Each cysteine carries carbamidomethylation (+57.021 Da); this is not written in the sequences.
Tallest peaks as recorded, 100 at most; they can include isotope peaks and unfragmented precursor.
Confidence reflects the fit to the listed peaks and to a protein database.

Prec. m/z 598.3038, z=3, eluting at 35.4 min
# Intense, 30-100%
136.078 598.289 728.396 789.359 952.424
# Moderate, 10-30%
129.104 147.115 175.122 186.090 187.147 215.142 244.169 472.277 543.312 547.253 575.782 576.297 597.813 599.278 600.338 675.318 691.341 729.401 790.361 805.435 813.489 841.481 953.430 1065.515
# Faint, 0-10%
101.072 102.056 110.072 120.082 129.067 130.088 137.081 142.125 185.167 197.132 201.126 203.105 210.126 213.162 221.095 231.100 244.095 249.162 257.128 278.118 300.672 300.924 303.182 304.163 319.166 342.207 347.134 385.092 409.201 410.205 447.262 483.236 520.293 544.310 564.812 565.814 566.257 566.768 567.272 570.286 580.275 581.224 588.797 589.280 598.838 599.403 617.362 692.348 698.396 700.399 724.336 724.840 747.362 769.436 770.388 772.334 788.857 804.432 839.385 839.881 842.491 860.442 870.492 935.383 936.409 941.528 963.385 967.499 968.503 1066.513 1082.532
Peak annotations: 175.122 is y1 +R | 304.163 is y2 +E | 547.253 is y4 +NE | 675.318 is y5 +Q | 789.359 is y6 +N | 952.424 is y7 +Y | 1065.515 is y8 +I | 472.277 is b4 | 543.312 is b5 +A | 600.338 is b6 +G | 300.672 is b6++ | 728.396 is b7 +Q | 841.481 is b8 +I | 772.334 is y6-NH3 | 935.383 is y7-NH3 | 700.399 is a7 | 813.489 is a8 | 129.067 is internal AG | 186.090 is internal GQ | 244.095 is internal NE | 257.128 is internal AGQ | 278.118 is internal YN | 101.072 is imm(Q) | 102.056 is imm(E) | 136.078 is imm(Y) | 137.081 is imm(Y) iso1 | 729.401 is b7 iso1 | 790.361 is y6 iso1 | 842.491 is b8 iso1 | 953.430 is y7 iso1 | 1066.513 is y8 iso1
Top candidate: RAIMAGQIYNQNEER (0.99)
PTMs: none
Molecular formula: C74H121N25O25S
Calculated mass: 1791.8686 Da
Backbone bonds with an ion: 10 of 14
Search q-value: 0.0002
Protein's organism: Carnobacterium maltaromaticum
Measured neutral mass: 1791.890 Da
Order not shown by the fragments: R1-M4, N12-E13

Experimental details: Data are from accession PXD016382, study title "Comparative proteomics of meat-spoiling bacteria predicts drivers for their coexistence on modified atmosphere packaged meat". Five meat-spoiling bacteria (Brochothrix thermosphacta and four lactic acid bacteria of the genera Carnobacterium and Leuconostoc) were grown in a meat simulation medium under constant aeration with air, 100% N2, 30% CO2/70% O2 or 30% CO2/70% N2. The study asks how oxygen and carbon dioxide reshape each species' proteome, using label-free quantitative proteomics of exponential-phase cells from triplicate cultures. Experimental condition: material: bacterial cells; medium: meat simulation medium; time: exponential growth phase. The protease used was trypsin. Spectra were acquired by HCD fragmentation; the instrument was Q Exactive HF-X.